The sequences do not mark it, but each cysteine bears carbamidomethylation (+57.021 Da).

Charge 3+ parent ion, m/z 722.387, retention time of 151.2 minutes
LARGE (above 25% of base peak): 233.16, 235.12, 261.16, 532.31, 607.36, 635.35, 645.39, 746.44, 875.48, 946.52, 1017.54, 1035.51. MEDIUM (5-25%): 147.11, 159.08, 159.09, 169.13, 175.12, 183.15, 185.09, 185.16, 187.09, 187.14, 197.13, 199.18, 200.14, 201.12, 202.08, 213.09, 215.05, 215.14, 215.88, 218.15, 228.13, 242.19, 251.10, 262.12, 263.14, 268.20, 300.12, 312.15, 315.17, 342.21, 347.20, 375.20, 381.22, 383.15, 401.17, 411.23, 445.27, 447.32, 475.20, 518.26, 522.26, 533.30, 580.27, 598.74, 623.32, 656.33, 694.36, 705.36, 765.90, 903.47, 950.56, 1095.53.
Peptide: FLFGGLPSDTLAAETISNLAK
Probability correct: 99%
Mods: none | Calculated mass: 2164.1416 Da | Backbone bonds with an ion: 13 of 20 | Stretches of unproven order: F1-L2, F3-G5, P7-T10, N18-L19
Annotated peaks:
147.11	y1
218.15	y2
445.27	y4
532.31	y5
645.39	y6
746.44	y7
875.48	y8
946.52	y9
1017.54	y10
765.90	y15++
261.16	b2
522.26	b5
635.35	b6
1035.51	b10
200.14	y2-H2O
201.12	y2-NH3
233.16	a2
607.36	a6
185.09	PS internal
187.14	TL-CO internal
197.13	TL-H2O internal
202.08	SN internal
215.14	TL internal
228.13	NL internal
262.12	FGG internal
315.17	ISN internal
375.20	LFGG internal
401.17	PSDT internal

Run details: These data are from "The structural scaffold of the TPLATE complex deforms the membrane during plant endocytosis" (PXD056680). Sample source (organism): Arabidopsis thaliana. The digest was prepared with trypsin.